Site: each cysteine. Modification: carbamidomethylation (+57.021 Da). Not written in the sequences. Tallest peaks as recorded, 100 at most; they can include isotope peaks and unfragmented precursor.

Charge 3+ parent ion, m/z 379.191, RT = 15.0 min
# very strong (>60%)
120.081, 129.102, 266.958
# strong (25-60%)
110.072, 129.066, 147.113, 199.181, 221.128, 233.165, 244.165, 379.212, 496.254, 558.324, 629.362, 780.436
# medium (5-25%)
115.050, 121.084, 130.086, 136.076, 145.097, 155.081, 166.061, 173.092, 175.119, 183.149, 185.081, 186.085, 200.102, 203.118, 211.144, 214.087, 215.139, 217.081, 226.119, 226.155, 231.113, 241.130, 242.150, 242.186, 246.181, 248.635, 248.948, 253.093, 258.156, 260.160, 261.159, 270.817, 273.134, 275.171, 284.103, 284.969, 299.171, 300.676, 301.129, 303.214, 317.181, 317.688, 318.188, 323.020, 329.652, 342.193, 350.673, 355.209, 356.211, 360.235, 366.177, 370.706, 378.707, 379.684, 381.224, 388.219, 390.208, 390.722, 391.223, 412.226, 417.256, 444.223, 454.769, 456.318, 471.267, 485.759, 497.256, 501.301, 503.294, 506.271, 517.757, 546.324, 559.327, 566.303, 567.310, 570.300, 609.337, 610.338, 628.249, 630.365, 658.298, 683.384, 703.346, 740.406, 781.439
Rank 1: TFM(+15.99)GHSQAIK (confidence 99%)
Molecular formula: C49H78N14O15S | Intensity explained: 29% | Bond coverage: 6 of 9 | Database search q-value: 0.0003 | Source protein: Pre-mRNA-processing factor 17 (A0A0F7SRN1)
Matched peaks:
  110.07 imm(H)
  120.08 imm(F)
  121.08 imm(F) iso1
  129.10 y1-18
  130.09 y1-17
  147.11 y1
  221.13 a2
  231.11 b2-18
  242.19 y2-18
  342.19 y6^2
  370.71 y7^2
  412.23 y8-64^2
  444.22 y8^2
  485.76 y9-64^2
  517.76 y9^2
  546.32 y5
  683.38 y6
  740.41 y7

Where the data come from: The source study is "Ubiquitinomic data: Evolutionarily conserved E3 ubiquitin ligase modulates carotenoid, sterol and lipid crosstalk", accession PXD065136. Sample organism: Phaffia rhodozyma. Sample details: strain: CBS 6938; genotype: wild type; material: cells; time: 12 h culture; extract: K-ε-GG ubiquitin remnant peptide enrichment. Digestion: trypsin. Run on Q Exactive HF-X, fragmented with HCD.